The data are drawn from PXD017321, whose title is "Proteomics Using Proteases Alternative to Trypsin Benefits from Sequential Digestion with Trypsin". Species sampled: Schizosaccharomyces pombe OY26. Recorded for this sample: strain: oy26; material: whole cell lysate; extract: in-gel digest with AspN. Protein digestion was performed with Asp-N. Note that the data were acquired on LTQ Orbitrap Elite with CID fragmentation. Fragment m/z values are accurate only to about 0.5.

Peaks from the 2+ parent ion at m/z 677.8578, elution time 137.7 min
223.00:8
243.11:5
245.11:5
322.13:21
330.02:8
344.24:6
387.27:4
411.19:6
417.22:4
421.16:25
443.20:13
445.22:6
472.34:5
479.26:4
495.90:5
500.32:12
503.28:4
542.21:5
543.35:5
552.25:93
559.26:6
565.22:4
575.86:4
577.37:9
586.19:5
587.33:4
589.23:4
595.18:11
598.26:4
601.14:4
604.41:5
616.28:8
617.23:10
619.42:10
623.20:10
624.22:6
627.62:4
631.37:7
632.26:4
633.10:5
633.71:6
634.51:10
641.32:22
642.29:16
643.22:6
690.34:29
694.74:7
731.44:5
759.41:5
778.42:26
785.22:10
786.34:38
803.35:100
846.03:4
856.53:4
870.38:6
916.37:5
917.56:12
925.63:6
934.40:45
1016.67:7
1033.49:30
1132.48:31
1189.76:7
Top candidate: DLNSFLLMVVGF, probability 99%
Modified residues: none
Formula: C64H99N13O17S
Monoisotopic mass: 1353.7003 Da
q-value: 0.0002
From protein: Protein sds23/moc1 (sds23, Q09826)
Taxon: Schizosaccharomyces pombe
Observed mass: 1353.701 Da
Stretches of unproven order: D1-F5, G11-F12
Labelled peaks:
- 223.00: y2
- 322.13: y3
- 421.16: y4
- 552.25: y5
- 559.26: b5-H2O
- 577.37: b5
- 690.34: b6
- 778.42: y7
- 786.34: b7-NH3
- 803.35: b7
- 916.37: b8-H2O
- 934.40: b8
- 1033.49: b9
- 1132.48: b10